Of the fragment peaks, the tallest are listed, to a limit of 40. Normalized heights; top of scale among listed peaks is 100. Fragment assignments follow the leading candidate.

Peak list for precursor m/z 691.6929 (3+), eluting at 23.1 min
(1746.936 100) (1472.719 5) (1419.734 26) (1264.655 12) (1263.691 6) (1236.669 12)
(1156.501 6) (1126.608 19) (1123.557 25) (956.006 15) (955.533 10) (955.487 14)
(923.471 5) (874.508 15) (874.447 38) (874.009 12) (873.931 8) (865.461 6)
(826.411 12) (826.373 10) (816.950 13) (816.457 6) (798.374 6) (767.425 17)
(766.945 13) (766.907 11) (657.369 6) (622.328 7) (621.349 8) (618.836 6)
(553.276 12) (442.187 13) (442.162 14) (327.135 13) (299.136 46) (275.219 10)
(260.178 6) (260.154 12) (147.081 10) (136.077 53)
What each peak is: 136.08: Y immonium, 275.22: y2+, 299.14: a2+, 327.14: b2+, 442.16: b3+, 766.91: y14++, 816.46: y15++, 865.46: y16-NH3++, 955.49: y17++, 1126.61: y10+, 1263.69: y11+, 1419.73: y13+, 1746.94: y16+
Match: YYDVLGVHPNATPEEIKK (0.90)
Modified residues: none; Formula: C95H145N23O29; Calculated mass: 2072.0579 Da; Explained intensity: 51%; Species: Opisthorchis viverrini; Order not shown by the fragments: G6-V7, P9-I16

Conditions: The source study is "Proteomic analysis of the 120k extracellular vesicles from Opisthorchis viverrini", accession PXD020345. Organism of origin: Opisthorchis viverrini. The study characterises the proteome of purified 120k extracellular vesicles secreted by adult Opisthorchis viverrini liver flukes. The vesicles were split by sequential extraction into surface peptides released by trypsin shaving, intravesicular cargo proteins and membrane proteins. Cargo and membrane proteins were each run on a gel and cut into five slices. Recorded for this sample: material: 120k extracellular vesicles from adult worm excretory/secretory products; medium: RPMI 1640 with 1% glucose; extract: intravesicular cargo proteins (sonication release); fraction: gel slice 3. Digestion enzyme: trypsin. Measured on TripleTOF 6600.